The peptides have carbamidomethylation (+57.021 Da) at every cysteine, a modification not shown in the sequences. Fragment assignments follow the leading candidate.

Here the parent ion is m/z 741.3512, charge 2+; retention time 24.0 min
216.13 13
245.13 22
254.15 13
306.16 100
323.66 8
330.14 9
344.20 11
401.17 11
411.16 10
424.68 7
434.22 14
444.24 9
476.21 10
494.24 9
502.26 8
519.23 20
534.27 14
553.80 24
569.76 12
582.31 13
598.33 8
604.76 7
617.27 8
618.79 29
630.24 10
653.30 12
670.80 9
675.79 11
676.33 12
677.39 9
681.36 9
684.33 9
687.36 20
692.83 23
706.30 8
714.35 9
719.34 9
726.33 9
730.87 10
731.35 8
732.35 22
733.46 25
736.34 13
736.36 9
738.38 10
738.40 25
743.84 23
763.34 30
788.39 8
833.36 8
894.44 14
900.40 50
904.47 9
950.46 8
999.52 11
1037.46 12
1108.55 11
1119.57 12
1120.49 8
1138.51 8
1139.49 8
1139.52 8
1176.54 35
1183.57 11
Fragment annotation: 306.16: y2; 534.27: y4; 763.34: y6; 900.40: y7; 1037.46: y8; 519.23: y8^2; 1138.51: y9; 569.76: y9^2; 692.83: y11^2; 245.13: b2; 344.20: b3; 582.31: b5; 1176.54: b10; 1120.49: y9-H2O; 732.35: precursor-H2O^2; 1139.52: y9+i
Sequence: PFVTHHNDLDMR - 99%
Mods: none
Formula: C64H96N20O19S
Matched intensity: 41%
Bond coverage: 8 of 11
Neutral mass: 1480.688 Da

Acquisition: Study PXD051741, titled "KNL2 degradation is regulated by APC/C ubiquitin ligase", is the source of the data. Sample from Arabidopsis thaliana. The sample: extract: IgG bead affinity purification, in-gel tryptic digest. Digestion was done with trypsin. The instrument was maXis.